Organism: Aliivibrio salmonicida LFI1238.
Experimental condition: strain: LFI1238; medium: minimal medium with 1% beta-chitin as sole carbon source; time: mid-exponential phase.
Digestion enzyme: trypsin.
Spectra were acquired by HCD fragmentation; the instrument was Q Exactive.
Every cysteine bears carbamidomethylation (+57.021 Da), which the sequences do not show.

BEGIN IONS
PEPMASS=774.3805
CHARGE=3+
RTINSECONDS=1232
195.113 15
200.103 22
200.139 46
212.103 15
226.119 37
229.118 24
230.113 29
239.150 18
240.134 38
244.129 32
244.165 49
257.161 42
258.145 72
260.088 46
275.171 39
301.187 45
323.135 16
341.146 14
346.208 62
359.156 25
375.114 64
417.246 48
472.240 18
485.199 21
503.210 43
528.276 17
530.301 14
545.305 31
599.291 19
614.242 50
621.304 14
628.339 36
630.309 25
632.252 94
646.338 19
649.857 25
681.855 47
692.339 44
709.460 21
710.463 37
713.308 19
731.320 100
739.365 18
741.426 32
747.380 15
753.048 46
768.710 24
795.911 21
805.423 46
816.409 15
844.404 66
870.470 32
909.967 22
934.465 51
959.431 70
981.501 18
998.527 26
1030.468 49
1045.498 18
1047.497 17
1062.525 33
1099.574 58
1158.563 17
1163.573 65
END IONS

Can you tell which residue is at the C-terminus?
K = lysine.

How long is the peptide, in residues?
21 residues long.

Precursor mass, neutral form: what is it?
With 1.00728 as the proton mass, (m/z − 1.00728) × 3 = 2320.120 Da.

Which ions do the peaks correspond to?
200.103: int QA | 200.139: int AK | 212.103: int TQ-H2O | 229.118: int EV | 230.113: int TQ | 244.129: int DK | 257.161: y2-H2O | 258.145: y2-NH3 | 260.088: b3 | 275.171: y2 | 301.187: int AKT | 346.208: y3 | 359.156: int DDK | 375.114: b4 | 417.246: y4 | 472.240: int DKEV | 485.199: b5-H2O | 503.210: b5 | 528.276: y5-NH3 | 545.305: y5 | 614.242: b6-H2O | 621.304: b12-H2O++ | 628.339: y6-CH4SO | 630.309: b12++ | 632.252: b6 | 646.338: y11++ | 649.857: y12-CH4SO++ | 681.855: y12++ | 692.339: y6 | 713.308: b7-H2O | 731.320: b7 | 739.365: y13++ | 741.426: y7-CH4SO | 753.048: p-CH4SO+++ | 768.710: p-NH3+++ | 795.911: y14++ | 805.423: y7 | 816.409: a8 | 844.404: b8 | 870.470: y8-CH4SO | 909.967: y16++ | 934.465: y8 | 959.431: b9 | 998.527: y9-CH4SO | 1030.468: b10 | 1045.498: y9-NH3 | 1062.525: y9 | 1099.574: y10-CH4SO | 1158.563: b11 | 1163.573: y10

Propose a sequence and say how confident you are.
SGDDKEVIDAKTQELM(ox)QAAQK, 0.99

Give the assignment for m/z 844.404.
The peak at m/z 844.404 belongs to b8, i.e. the first 8 residues (SGDDKEVI), charge 1+.

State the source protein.
Chaperone protein DnaK (dnaK, B6EKA1), residues 576 to 596.

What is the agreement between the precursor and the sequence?
The computed m/z is 774.3812; the error is therefore -0.9 ppm.

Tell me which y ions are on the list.
y2, y3, y4, y5, y6, y7, y8, y9, y10, y11, y12, y13, y14 and y16.